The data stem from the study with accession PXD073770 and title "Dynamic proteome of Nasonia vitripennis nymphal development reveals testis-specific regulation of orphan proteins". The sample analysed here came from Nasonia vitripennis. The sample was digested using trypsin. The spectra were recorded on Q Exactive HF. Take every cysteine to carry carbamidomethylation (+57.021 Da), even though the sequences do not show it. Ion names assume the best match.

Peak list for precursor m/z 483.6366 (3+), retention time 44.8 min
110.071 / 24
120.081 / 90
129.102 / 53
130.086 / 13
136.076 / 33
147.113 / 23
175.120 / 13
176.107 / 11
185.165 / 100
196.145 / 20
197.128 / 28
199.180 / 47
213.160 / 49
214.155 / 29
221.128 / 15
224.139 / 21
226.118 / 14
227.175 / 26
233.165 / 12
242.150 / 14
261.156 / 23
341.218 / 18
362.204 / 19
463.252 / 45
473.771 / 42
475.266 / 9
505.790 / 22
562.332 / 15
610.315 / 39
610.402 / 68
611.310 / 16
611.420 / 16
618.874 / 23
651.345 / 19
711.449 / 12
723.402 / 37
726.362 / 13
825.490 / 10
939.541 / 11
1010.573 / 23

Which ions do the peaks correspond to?
147.113,y1 +K
610.402,y5
711.449,y6 +T
825.490,y7 +N
939.541,y8 +N
1010.573,y9 +A
505.790,y9(2+)
562.332,y10(2+) +I
618.874,y11(2+) +I
213.160,b2 +LV
129.102,y1-H2O
130.086,y1-NH3
185.165,a2

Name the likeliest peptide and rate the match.
LVIIANNTPPLRK (99%)
Likely interfering peptide: QLLFTTNK (2+, m/z 482.78): b2 242.150, y2 261.156, y3 362.204, y4 463.252, y5 610.315, y6 723.402